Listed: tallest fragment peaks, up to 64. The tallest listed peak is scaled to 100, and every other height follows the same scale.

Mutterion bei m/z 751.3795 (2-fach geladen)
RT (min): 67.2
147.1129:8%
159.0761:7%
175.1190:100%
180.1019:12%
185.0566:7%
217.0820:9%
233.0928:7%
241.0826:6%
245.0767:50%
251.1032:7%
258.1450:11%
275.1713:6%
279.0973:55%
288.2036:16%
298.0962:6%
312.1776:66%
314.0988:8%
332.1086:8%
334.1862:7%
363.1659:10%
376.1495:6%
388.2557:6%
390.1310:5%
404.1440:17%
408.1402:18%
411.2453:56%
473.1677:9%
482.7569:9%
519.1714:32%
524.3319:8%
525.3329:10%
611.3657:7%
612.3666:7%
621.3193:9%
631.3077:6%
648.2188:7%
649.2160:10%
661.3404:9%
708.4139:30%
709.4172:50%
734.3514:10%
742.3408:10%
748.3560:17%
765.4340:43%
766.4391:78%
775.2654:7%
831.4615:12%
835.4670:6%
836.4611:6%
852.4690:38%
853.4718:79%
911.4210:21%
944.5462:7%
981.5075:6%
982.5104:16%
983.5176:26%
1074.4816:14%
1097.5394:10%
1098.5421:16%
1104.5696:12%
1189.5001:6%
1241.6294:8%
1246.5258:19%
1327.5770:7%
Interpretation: IM[+15.9949]HC[+57.0215]LGLASDIQK
How sure: 90%
Mods: oxidation on M2 and carbamidomethylation on C4 | Molecular formula: C63H108N18O20S2 | Error: +1.0 ppm | Bond coverage: 7 of 12 | From protein: Biliverdin reductase A (Blvra, P46844) | Protein positions: 277-289 | Neutral mass: 1500.744 Da | Order taken from the database: I1-M2, G6-D10
Marked peaks: y10 at 1104.5696; y8 at 831.4615; y2-NH3 at 258.1450; y11++ at 621.3193; y11 at 1241.6294; y1 at 147.1129; y9 at 944.5462; b3-CH4SO at 334.1862; y2 at 275.1713; y3 at 388.2557

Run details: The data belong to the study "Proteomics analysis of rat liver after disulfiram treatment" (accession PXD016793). The analysed material came from Rattus norvegicus. The sample: strain: Sprague-Dawley; material: liver; treatment: disulfiram; dose: 100 mg/kg body weight; medium: standard diet; time: 12 weeks. Enzyme: trypsin. The spectra come from Q Exactive, and fragmentation was by HCD.